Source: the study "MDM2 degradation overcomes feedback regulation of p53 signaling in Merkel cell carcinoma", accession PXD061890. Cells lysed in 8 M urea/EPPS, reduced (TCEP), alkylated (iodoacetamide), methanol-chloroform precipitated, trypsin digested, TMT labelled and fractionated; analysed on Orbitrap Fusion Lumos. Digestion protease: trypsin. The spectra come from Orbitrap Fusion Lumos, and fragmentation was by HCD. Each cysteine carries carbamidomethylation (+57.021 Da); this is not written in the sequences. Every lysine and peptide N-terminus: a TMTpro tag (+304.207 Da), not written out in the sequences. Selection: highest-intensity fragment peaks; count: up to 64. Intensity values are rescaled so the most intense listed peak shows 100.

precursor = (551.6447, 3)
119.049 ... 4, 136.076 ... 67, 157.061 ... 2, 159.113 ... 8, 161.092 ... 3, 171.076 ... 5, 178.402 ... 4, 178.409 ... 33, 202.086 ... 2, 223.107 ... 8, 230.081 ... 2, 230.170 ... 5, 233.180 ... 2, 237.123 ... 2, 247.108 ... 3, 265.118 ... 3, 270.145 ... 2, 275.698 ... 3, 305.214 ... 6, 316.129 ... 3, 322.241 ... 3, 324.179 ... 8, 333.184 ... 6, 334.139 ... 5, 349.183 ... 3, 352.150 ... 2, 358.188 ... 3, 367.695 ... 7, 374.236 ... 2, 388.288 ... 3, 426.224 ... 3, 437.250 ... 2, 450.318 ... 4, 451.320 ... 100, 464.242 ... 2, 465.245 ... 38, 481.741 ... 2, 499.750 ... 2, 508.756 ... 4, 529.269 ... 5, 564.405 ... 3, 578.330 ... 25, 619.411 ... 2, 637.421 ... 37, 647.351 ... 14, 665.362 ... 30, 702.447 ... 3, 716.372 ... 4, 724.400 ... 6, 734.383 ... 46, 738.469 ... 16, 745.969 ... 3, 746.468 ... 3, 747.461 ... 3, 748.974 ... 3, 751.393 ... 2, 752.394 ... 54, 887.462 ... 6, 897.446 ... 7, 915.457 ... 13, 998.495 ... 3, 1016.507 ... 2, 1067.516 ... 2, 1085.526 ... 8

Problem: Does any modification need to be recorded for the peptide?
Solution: No, none to report.

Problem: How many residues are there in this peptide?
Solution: Its length is 9 residues.

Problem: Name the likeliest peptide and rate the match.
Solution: CLSSYTSVK (prob. 0.99)

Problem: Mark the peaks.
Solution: immonium Y = 136.08 | int. YT-CO = 237.12 | int. YT-H2O = 247.11 | int. YT = 265.12 | y2²⁺ = 275.70 | cleaved tag = 305.21 | int. SYT-H2O = 334.14 | int. SYT = 352.15 | a1 = 437.25 | y1 = 451.32 | b1 = 465.25 | b2 = 578.33 | y3-H2O = 619.41 | y3 = 637.42 | b3-H2O = 647.35 | b3 = 665.36 | a4 = 724.40 | b4-H2O = 734.38 | y4 = 738.47 | b4 = 752.39 | a5 = 887.46 | b5-H2O = 897.45 | b5 = 915.46 | b6-H2O = 998.50 | b6 = 1016.51 | b7-H2O = 1085.53

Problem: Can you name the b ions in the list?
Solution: b1, b2, b3, b4, b5 and b6.

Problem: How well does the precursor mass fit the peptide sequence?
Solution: The error is +1.3 ppm, given a calculated m/z of 551.6440.

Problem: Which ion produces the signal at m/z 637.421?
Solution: The annotation at m/z 637.421 is y3, which stands for the last 3 residues (SVK), charge 1+.

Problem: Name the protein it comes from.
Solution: Constitutive coactivator of peroxisome proliferator-activated receptor gamma (FAM120B, Q96EK7), residues 246 to 254.